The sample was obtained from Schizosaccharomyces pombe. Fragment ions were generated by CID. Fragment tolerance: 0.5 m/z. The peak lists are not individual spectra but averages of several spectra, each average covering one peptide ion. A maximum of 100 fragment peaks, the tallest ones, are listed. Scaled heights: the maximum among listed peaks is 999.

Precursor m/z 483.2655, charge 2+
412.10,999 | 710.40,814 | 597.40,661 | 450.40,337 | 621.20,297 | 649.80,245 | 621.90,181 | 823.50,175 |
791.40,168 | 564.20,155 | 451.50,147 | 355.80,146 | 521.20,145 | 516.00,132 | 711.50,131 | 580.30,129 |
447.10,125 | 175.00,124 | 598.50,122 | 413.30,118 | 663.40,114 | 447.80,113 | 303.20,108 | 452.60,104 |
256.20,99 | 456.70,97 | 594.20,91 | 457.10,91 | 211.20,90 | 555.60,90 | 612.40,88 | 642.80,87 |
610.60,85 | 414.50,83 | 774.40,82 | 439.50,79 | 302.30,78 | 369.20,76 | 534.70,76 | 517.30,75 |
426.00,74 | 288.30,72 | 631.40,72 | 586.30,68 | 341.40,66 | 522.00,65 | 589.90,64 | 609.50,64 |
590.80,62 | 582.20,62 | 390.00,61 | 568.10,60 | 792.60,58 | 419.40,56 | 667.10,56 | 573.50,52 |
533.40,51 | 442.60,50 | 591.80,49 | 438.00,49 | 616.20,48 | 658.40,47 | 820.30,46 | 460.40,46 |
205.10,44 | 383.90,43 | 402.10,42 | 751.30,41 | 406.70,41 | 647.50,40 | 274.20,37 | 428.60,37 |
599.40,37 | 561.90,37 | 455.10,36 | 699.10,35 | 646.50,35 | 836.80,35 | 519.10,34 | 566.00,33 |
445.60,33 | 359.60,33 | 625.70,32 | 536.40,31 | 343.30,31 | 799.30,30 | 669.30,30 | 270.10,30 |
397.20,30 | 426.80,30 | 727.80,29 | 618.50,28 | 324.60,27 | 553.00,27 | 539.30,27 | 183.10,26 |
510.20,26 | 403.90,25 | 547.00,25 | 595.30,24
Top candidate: AAILM[+15.9949]FQR
ID confidence: 99%
Runners-up: nothing close
Chemical formula: C43H72N12O11S
Source protein: Dimethyladenosine transferase (dim1, Q9USU2)
Location: 144-151
Protein's organism: Schizosaccharomyces pombe
Ion assignments:
- 256.20: b3
- 303.20: y2
- 355.80: y5++
- 369.20: b4
- 412.10: y6++
- 447.80: y7++
- 450.40: y3
- 580.30: y4-NH3
- 597.40: y4
- 598.50: y4 iso1
- 663.40: b6
- 710.40: y5
- 711.50: y5 iso1
- 774.40: b7-NH3
- 791.40: b7
- 792.60: b7 iso1
- 823.50: y6